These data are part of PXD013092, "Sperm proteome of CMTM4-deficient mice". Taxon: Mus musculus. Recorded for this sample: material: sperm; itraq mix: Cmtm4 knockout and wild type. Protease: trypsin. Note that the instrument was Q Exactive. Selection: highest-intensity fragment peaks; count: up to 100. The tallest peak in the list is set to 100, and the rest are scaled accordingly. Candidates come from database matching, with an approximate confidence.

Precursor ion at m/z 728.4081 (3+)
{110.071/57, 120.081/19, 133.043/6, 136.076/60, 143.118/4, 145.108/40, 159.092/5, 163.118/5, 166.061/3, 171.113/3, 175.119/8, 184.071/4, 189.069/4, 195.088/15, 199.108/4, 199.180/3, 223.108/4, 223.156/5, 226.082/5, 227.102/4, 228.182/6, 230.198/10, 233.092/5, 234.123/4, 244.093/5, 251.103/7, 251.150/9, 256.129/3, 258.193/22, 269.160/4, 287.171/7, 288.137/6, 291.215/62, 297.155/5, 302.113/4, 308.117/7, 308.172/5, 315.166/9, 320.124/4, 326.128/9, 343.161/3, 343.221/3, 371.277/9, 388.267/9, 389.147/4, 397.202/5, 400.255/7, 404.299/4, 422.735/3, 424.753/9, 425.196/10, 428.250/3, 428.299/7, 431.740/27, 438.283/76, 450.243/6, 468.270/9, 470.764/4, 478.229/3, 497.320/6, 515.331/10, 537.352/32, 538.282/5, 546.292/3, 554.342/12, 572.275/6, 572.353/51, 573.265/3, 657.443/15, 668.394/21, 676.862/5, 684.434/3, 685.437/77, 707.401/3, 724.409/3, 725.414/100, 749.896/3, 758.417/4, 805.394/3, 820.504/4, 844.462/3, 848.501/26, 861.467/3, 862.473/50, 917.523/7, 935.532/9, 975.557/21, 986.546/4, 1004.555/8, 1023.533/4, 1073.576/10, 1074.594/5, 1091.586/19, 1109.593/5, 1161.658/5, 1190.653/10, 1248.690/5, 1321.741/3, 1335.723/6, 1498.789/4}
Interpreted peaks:
110.071 immonium H
120.081 immonium F
136.076 immonium Y
143.118 internal LG-CO
145.108 intact tag
171.113 internal LG
189.069 internal GM
195.088 internal HG
223.108 internal YS-CO
223.156 internal LH-CO
230.198 a1
233.092 internal YS-H2O
251.103 internal YS
251.150 internal LH
258.193 b1
288.137 internal GMV
291.215 y1
308.172 internal LHG
315.166 internal LGSG
326.128 internal HGM
371.277 b2
425.196 internal HGMV
428.299 b3
431.740 y6 2+
438.283 y2
497.320 b4-H2O
515.331 b4
537.352 y3
554.342 b5-H2O
572.353 b5
657.443 a6
668.394 y4
685.437 b6
725.414 y5
749.896 y12 2+
758.417 b14 2+
820.504 a7
848.501 b7
862.473 y6
917.523 b8-H2O
935.532 b8
975.557 y7
1004.555 b9-H2O
1091.586 b10-H2O
1109.593 b10
1161.658 y9
1190.653 b11-H2O
1248.690 y10
1321.741 b12
1335.723 y11
1498.789 y12
Assignment: (itraq4)-ILGSGIYSSSVLHGMVFK(itraq4)
Estimated confidence: 99%
Other possibilities: none
Modified residues: an iTRAQ 4-plex tag on the N-terminus and an iTRAQ 4-plex tag on K18
Molecular formula: C95[13C]6H163N23[15N]2O26S
Monoisotopic mass: 2182.2064 Da
Mass error: -1.8 ppm
Share of listed intensity explained: 81%
Bond coverage: 17 of 17
Protein: T-complex protein 1 subunit theta (Cct8, P42932)
Species: Mus musculus
Order taken from the database: none